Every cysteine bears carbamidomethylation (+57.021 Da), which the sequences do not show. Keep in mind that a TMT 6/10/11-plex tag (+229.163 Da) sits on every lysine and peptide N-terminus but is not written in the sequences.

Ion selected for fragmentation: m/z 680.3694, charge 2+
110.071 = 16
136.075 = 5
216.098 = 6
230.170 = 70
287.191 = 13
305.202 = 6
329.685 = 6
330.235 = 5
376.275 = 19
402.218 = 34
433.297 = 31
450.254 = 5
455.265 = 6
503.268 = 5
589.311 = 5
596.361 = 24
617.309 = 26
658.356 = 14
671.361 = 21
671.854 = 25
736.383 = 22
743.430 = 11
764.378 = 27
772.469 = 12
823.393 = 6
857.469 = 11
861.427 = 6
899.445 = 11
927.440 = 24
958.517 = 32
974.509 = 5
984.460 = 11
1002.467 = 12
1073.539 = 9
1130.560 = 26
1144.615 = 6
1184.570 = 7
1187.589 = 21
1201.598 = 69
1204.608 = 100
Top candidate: GDTNFYGK, 99%
Elemental formula: C56[13C]8H96N12[15N]2O18
Theoretical neutral mass: 1358.7236 Da
Precursor mass error: +0.5 ppm
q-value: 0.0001
Protein: methylmalonate-semialdehyde dehydrogenase (CoA acylating) (ALDH6A1, A0ABI8AAA9)
Organism: Felis catus
Neutral mass: 1358.724 Da
Peak identities: {"imm Y": 136.075, "internal TN": 216.098, "cleaved tag": 230.170, "b1": 287.191, "y1": 376.275, "b2": 402.218, "y2": 433.297, "b3": 503.268, "a4": 589.311, "y3": 596.361, "b4": 617.309, "precursor-H2O++": 671.361, "precursor-NH3++": 671.854, "a5": 736.383, "y4": 743.430, "b5": 764.378, "y5": 857.469, "a6": 899.445, "b6": 927.440, "y6": 958.517, "b7": 984.460, "y7": 1073.539}

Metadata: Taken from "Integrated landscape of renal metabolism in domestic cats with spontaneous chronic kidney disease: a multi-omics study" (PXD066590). Taxonomy: Felis catus. Recorded for this sample: material: kidney medulla. Proteolytic enzyme: trypsin. For these measurements the instrument was Orbitrap Fusion Lumos.